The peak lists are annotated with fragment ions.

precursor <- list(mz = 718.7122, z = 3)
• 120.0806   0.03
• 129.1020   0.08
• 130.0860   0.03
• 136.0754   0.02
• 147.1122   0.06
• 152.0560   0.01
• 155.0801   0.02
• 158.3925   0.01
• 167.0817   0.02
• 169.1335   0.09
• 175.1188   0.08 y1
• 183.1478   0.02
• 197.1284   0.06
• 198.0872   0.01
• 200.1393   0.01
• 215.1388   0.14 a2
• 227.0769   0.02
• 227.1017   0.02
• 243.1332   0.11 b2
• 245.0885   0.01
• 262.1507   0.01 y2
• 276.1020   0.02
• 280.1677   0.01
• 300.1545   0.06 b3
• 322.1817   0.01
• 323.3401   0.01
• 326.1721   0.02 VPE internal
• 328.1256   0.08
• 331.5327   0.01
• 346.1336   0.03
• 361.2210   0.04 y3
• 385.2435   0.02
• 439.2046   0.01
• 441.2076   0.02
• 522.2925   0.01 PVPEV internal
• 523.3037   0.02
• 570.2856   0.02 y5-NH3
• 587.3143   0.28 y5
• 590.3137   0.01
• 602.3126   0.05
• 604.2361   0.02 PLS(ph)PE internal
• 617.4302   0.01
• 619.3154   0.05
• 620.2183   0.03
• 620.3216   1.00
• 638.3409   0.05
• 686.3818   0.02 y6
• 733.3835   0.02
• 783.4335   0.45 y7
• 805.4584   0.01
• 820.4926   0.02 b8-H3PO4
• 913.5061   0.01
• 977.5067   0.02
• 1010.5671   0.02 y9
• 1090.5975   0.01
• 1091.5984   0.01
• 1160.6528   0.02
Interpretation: LEGLKPLS(ph)PENLPVPEVSR
Certainty: very strong
Close rivals: none found
PTMs: phosphorylation on S8
Chemical formula: C93H157N24O32P
Theoretical neutral mass: 2153.1133 Da
Error: +0.7 ppm
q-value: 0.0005
From protein: Coiled-coil domain-containing protein 86 (Ccdc86, Q9JJ89)
Species: Mus musculus

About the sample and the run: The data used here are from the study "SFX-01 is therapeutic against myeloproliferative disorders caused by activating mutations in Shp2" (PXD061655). Taxonomy: Mus musculus. The sample: material: CD11b+ myeloid bone marrow cells; genotype: Ptpn11 D61G heterozygous; time: 2 h; medium: serum-free medium; extract: TiO2-enriched phosphopeptides. The peptides result from digestion with trypsin. What were the spectra measured on? Q Exactive.